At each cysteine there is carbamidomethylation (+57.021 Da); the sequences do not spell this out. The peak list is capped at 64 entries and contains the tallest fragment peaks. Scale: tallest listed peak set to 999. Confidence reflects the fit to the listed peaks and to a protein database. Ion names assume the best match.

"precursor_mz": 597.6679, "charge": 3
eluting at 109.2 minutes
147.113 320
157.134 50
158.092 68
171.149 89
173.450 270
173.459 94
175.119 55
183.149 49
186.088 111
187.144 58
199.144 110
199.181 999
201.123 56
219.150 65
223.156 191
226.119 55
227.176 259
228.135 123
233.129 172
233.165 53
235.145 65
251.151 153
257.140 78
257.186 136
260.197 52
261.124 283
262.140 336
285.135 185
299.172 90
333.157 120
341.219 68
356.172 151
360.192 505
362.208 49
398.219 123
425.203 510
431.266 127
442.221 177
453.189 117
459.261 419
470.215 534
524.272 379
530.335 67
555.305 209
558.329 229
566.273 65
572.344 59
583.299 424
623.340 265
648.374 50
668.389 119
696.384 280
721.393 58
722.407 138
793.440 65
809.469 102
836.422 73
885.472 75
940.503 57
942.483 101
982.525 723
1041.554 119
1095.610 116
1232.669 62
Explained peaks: 147.11 = y1 +K | 262.14 = y2 +D | 425.20 = y3 +Y | 524.27 = y4 +V | 623.34 = y5 +V | 722.41 = y6 +V | 885.47 = y7 +Y | 982.53 = y8 +P | 1095.61 = y9 +I | 1232.67 = y10 +H | 227.18 = b2 +LL | 341.22 = b3 +N | 696.38 = b6 +AFH | 809.47 = b7 +I | 199.18 = a2 | 668.39 = a6 | 158.09 = internal NA-CO | 171.15 = internal VV-CO | 186.09 = internal NA | 199.14 = internal VV | 223.16 = internal HI-CO | 228.14 = internal LN | 233.13 = internal PY-CO | 251.15 = internal HI | 257.14 = internal FH-CO | 261.12 = internal PY | 285.14 = internal FH | 299.17 = internal LNA | 333.16 = internal NAF | 356.17 = internal AFH | 360.19 = internal PYV | 362.21 = internal YVV | 398.22 = internal FHI | 459.26 = internal PYVV | 470.22 = internal NAFH | 558.33 = internal PYVVV | 721.39 = internal PYVVVY
Match: LLNAFHIPYVVVYDK
Estimated probability: 99%
PTMs: none; Monoisotopic mass: 1789.9767 Da; Precursor mass error: +2.9 ppm; Bonds covered: 12 of 14; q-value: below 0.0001; Source protein: Uncharacterized protein (HMPREF0397_0777, D5RC42); Location: 337-351; Species: Fusobacterium nucleatum; Stretches of unproven order: A4-F5

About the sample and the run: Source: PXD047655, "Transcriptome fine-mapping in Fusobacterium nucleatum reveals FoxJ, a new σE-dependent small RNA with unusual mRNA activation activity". This one is from Fusobacterium nucleatum subsp. nucleatum ATCC 23726. Recorded for this sample: strain: ATCC 23726; material: cells; genome: NZ_CP028109.1. The digesting enzyme was trypsin. Precursors were fragmented using HCD; instrument: Orbitrap Fusion.